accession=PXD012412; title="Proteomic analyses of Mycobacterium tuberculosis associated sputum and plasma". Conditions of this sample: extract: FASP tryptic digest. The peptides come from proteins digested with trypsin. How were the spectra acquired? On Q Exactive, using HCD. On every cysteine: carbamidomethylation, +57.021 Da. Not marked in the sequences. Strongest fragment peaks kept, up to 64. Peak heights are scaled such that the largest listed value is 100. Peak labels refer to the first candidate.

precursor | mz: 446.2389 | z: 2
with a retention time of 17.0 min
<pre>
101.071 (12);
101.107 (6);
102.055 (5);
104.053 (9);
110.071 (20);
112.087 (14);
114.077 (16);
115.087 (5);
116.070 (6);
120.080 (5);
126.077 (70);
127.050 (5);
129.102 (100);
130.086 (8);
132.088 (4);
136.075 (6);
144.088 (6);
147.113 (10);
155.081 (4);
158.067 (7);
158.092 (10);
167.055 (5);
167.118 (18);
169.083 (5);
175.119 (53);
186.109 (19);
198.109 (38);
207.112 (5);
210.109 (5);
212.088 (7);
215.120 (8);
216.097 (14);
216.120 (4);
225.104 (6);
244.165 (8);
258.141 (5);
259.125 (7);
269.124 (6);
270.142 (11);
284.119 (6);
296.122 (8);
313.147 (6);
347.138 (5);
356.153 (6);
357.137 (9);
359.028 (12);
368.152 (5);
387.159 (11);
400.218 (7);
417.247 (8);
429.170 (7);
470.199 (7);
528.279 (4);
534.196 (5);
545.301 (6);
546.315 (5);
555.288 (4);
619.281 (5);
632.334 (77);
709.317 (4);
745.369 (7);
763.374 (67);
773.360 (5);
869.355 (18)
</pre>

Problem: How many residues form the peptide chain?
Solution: 7 amino acid residues.

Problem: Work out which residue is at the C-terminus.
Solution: Arginine [R].

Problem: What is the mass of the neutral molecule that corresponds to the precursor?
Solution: The calculation (m/z − 1.00728) × 2 returns 890.463 Da.

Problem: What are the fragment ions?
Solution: y1 = 175.119; y3 = 417.247; y4 = 545.301; y5 = 632.334; y6 = 763.374; y1-NH3 = 158.092; y3-NH3 = 400.218; y4-NH3 = 528.279; y6-H2O = 745.369; a1 = 101.107; MSQ internal = 347.138; immonium Q = 101.071; immonium E = 102.055; immonium M = 104.053; immonium R-NH3 = 112.087

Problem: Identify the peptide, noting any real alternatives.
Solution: KMSQLER (confidence 99%)

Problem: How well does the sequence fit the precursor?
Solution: The deviation from the calculated m/z of 446.2395 is -1.3 ppm.

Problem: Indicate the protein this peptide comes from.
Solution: Protein S100-A9 (S100A9, P06702, Homo sapiens), residues 4 to 10.

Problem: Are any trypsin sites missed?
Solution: Yes: after K1 (1 in all).

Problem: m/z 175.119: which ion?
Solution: The ion y1 gives the peak at m/z 175.119; it corresponds to the last residue (R), charge 1+.